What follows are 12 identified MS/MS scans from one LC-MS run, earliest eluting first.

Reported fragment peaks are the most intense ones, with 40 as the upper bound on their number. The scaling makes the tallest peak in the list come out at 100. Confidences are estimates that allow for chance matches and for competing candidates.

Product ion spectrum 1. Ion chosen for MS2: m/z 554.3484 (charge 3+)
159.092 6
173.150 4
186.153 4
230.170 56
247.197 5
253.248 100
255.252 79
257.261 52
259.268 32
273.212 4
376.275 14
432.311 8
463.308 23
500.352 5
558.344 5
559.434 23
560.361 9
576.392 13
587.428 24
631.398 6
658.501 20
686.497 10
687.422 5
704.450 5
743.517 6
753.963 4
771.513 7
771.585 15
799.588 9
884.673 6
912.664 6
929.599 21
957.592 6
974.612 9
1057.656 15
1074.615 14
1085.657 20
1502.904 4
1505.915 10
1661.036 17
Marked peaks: 376.275 [y1], 463.308 [y2], 576.392 [y3], 704.450 [y4], 1074.615 [y7], 587.428 [b1], 771.513 [b3], 957.592 [b4], 1085.657 [b5], 687.422 [y4-NH3], 559.434 [a1], 743.517 [a3], 929.599 [a4], 1057.656 [a5], 1661.036 [prec], 159.092 [imm. W], 230.170 [tag ion]
Assignment: [TMT6plex]-K[TMT6plex]PSWQISK[TMT6plex] [high]
Error: -2.8 ppm
Backbone bonds with an ion: 6 of 7
Residues the ladder does not order: P2-S3

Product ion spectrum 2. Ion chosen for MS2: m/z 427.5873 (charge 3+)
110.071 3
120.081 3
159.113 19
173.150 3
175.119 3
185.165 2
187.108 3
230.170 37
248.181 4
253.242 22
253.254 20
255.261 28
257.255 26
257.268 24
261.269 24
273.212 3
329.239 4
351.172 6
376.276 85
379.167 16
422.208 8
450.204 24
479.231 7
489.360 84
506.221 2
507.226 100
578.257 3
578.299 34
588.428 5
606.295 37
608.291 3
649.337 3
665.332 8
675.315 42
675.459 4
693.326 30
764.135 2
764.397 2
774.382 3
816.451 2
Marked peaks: 376.276 [y1], 489.360 [y2], 588.428 [y3], 675.459 [y4], 379.167 [b1], 450.204 [b2], 507.226 [b3], 606.295 [b4], 693.326 [b5], 675.315 [b5-H2O], 774.382 [b6-H2O], 351.172 [a1], 422.208 [a2], 479.231 [a3], 578.299 [a4], 665.332 [a5], 159.113 [int VS-CO], 187.108 [int VS], 230.170 [tag ion]
Assignment: [+229.1629]-C[+45.9877]AGVSVLK[+229.1629] [fairly high]

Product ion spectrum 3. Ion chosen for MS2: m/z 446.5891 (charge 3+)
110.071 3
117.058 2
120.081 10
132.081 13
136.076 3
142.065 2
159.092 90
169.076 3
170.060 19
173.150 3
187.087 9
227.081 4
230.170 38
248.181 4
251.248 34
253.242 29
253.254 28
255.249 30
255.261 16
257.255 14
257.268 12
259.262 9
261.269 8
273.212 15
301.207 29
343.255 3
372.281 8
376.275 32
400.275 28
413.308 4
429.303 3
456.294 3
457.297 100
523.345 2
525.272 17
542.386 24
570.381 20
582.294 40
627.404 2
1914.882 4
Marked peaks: 376.275 [y1], 525.272 [y2], 582.294 [y3], 301.207 [b1], 400.275 [b2], 457.297 [b3], 570.381 [b4], 273.212 [a1], 372.281 [a2], 429.303 [a3], 542.386 [a4], 159.092 [imm. W], 230.170 [tag ion]
Assignment: [+229.1629]-AVGIWGC[+45.9877]K[+229.1629] [fairly high]

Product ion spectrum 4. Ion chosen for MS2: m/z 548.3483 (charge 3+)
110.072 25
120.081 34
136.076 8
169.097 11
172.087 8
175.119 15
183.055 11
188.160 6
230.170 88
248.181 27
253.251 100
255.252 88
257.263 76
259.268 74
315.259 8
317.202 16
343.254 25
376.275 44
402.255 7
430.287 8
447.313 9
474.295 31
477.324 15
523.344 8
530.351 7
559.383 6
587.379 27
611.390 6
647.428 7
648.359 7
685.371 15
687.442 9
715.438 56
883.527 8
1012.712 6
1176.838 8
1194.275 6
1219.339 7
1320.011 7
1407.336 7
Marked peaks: 376.275 [y1], 477.324 [y2], 647.428 [y4], 343.254 [b1], 474.295 [b2], 587.379 [b3], 715.438 [b4], 883.527 [b6], 530.351 [y3-H2O], 315.259 [a1], 559.383 [a3], 687.442 [a4], 230.170 [tag ion]
Assignment: [TMT6plex]-LMLQPALVATK[TMT6plex] [high]
Error: -1.6 ppm
Backbone bonds with an ion: 8 of 10
Residues the ladder does not order: P5-A6, V8-A9

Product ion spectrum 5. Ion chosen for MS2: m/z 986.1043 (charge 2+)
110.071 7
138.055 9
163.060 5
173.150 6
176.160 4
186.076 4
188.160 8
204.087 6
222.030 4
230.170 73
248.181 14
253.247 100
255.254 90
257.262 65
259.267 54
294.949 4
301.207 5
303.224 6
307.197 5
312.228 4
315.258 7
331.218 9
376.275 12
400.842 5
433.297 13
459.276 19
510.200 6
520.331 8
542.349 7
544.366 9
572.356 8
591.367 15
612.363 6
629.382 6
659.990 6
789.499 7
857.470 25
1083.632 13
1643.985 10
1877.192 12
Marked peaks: 376.275 [y1], 433.297 [y2], 520.331 [y3], 591.367 [y4], 789.499 [y6], 331.218 [b1], 459.276 [b2], 572.356 [b3], 629.382 [b4], 857.470 [b6], 1083.632 [b8], 612.363 [b4-NH3], 303.224 [a1], 544.366 [a3], 312.228 [int IVV], 230.170 [tag ion]
Assignment: [TMT6plex]-TQIGNNLIVVVASGK[TMT6plex] [high]
Error: +0.5 ppm
Backbone bonds with an ion: 11 of 14
Residues the ladder does not order: none

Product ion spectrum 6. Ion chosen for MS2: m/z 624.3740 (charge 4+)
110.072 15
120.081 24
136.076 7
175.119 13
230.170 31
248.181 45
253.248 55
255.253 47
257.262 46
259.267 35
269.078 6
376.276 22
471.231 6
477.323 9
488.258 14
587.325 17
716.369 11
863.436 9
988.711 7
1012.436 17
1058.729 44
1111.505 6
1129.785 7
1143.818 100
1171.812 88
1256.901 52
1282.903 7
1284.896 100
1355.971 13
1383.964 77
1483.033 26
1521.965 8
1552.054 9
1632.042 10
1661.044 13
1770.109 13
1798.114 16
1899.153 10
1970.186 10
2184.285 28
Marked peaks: 175.119 [y1], 488.258 [y4], 587.325 [y5], 716.369 [y6], 863.436 [y7], 1012.436 [y8], 1111.505 [y9], 1058.729 [b3], 1171.812 [b4], 1284.896 [b5], 1383.964 [b6], 1483.033 [b7], 1632.042 [b8], 471.231 [y4-NH3], 1143.818 [a4], 1256.901 [a5], 1355.971 [a6], 120.081 [imm. F], 230.170 [tag ion]
Assignment: [+229.1629]-K[+229.1629]K[+229.1629]NLIVVC[+45.9877]FEVNAQR [fairly high]

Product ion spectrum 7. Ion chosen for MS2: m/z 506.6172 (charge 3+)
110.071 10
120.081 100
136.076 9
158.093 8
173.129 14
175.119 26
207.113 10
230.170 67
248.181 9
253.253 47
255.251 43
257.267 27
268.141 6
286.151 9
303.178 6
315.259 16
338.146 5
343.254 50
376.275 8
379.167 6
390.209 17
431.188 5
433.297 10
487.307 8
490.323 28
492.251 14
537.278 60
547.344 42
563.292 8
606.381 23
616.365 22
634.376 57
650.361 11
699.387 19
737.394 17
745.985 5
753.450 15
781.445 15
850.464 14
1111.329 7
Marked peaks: 175.119 [y1], 303.178 [y2], 390.209 [y3], 537.278 [y4], 650.361 [y5], 737.394 [y6], 343.254 [b1], 490.323 [b2], 547.344 [b3], 634.376 [b4], 781.445 [b5], 158.093 [y1-NH3], 286.151 [y2-NH3], 616.365 [b4-H2O], 850.464 [b6-H2O], 315.259 [a1], 606.381 [a4], 753.450 [a5], 120.081 [imm. F], 230.170 [tag ion]
Assignment: [TMT6plex]-LFGSFSIFSQR [high]
Error: +3.7 ppm
Backbone bonds with an ion: 10 of 10
Residues the ladder does not order: none

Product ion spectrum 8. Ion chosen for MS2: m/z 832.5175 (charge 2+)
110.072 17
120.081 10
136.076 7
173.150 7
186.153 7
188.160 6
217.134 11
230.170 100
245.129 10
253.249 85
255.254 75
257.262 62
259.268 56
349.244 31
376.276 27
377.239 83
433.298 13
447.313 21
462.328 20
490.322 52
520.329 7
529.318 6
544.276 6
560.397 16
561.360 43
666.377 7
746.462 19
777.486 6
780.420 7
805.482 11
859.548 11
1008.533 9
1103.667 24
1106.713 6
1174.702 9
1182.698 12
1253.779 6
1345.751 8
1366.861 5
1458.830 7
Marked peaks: 376.276 [y1], 447.313 [y2], 560.397 [y3], 746.462 [y5], 859.548 [y6], 1103.667 [y8], 1174.702 [y9], 377.239 [b1], 490.322 [b2], 561.360 [b3], 805.482 [b5], 349.244 [a1], 462.328 [a2], 777.486 [a5], 217.134 [int PF-CO], 245.129 [int PF], 544.276 [int PFLGE], 120.081 [imm. F], 230.170 [tag ion]
Assignment: [TMT6plex]-FIAPFLGELAK[TMT6plex] [high]
Error: +5.4 ppm
Backbone bonds with an ion: 8 of 10
Residues the ladder does not order: P4-F5, G7-E8

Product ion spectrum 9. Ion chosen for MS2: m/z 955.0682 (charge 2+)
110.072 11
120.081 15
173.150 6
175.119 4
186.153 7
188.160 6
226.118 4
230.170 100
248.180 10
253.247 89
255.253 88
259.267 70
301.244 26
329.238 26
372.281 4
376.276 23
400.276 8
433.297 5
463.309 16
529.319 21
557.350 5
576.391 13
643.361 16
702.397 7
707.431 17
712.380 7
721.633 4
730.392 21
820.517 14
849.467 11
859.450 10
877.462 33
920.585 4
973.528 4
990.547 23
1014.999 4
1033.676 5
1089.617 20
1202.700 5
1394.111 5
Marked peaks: 376.276 [y1], 463.309 [y2], 576.391 [y3], 707.431 [y4], 820.517 [y5], 329.238 [b1], 400.276 [b2], 529.319 [b3], 643.361 [b4], 730.392 [b5], 877.462 [b6], 990.547 [b7], 1089.617 [b8], 1202.700 [b9], 712.380 [b5-H2O], 859.450 [b6-H2O], 973.528 [b7-NH3], 301.244 [a1], 372.281 [a2], 702.397 [a5], 849.467 [a6], 120.081 [imm. F], 230.170 [tag ion]
Assignment: [TMT6plex]-VAENSFLVIMLSK[TMT6plex] [high]
Error: +3.1 ppm
Backbone bonds with an ion: 12 of 12
Residues the ladder does not order: none

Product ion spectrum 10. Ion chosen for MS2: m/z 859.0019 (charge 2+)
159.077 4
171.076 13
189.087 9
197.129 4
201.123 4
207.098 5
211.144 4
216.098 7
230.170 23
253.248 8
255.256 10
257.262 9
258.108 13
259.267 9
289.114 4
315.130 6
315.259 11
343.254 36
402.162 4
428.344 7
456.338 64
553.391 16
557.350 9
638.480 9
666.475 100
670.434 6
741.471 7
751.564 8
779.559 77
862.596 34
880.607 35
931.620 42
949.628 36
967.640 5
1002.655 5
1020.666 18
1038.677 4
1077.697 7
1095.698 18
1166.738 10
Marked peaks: 207.098 [y2], 343.254 [b1], 456.338 [b2], 553.391 [b3], 666.475 [b4], 779.559 [b5], 880.607 [b6], 967.640 [b7], 1038.677 [b8], 1095.698 [b9], 1166.738 [b10], 189.087 [y2-H2O], 862.596 [b6-H2O], 949.628 [b7-H2O], 1020.666 [b8-H2O], 1077.697 [b9-H2O], 315.259 [a1], 428.344 [a2], 638.480 [a4], 751.564 [a5], 159.077 [int SA], 201.123 [int LS], 211.144 [int LP], 216.098 [int SAG], 230.170 [tag ion]
Assignment: [TMT6plex]-LLPLLTSAGALSGSTS [high]
Error: +1.2 ppm
Backbone bonds with an ion: 11 of 15
Residues the ladder does not order: L11-S14, T15-S16

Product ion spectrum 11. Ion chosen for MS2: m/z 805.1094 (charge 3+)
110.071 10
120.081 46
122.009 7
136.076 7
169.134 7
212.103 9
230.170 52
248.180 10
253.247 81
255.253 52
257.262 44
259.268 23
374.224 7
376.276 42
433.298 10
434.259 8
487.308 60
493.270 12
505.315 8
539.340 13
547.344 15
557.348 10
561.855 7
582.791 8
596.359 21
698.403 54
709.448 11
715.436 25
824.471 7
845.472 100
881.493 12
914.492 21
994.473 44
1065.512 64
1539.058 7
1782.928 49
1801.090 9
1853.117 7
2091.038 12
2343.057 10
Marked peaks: 376.276 [y1], 539.340 [y2], 596.359 [y3], 709.448 [y4], 824.471 [y5], 881.493 [y6], 374.224 [b2], 487.308 [b3], 698.403 [b5], 845.472 [b6], 994.473 [b7], 1065.512 [b8], 212.103 [int PN], 120.081 [imm. F], 136.076 [imm. Y], 230.170 [tag ion]
Assignment: [+229.1629]-SGIPNFC[+45.9877]AVALALGDLGYK[+229.1629] [fairly high]

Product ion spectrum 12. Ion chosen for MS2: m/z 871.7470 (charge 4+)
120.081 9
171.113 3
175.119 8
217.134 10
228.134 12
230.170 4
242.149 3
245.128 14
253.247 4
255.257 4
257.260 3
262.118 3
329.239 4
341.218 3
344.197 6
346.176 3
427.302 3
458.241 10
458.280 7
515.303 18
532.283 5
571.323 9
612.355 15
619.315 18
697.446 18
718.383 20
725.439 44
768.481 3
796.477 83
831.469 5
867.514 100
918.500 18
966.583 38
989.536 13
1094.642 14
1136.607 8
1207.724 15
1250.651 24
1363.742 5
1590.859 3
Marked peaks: 175.119 [y1], 532.283 [y5], 619.315 [y6], 718.383 [y7], 831.469 [y8], 918.500 [y9], 989.536 [y10], 1136.607 [y11], 1250.651 [y12], 1363.742 [y13], 1590.859 [y15], 329.239 [b1], 458.280 [b2], 515.303 [b3], 612.355 [b4], 725.439 [b5], 796.477 [b6], 867.514 [b7], 966.583 [b8], 1094.642 [b9], 1207.724 [b10], 697.446 [a5], 768.481 [a6], 171.113 [int AV], 217.134 [int PF-CO], 228.134 [int VQ], 242.149 [int QL], 245.128 [int PF], 262.118 [int NF], 341.218 [int VQL], 344.197 [int PFV], 346.176 [int TPF], 458.241 [int PFVN], 571.323 [int PFVNL], 120.081 [imm. F], 230.170 [tag ion]
Assignment: [TMT6plex]-VEGPIAAVQLLETPFVNLINFASLVSTNAAR [high]
Error: +7.1 ppm
Backbone bonds with an ion: 21 of 30
Residues the ladder does not order: L11-V16, N17-L18, T27-A30

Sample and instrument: The sample was taken from Lathyrus oleraceus subsp. oleraceus. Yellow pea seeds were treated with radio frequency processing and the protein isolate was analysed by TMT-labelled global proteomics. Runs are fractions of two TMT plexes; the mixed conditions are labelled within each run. Sample conditions: material: seed protein isolate. For digestion, trypsin was used. Acquired on Q Exactive.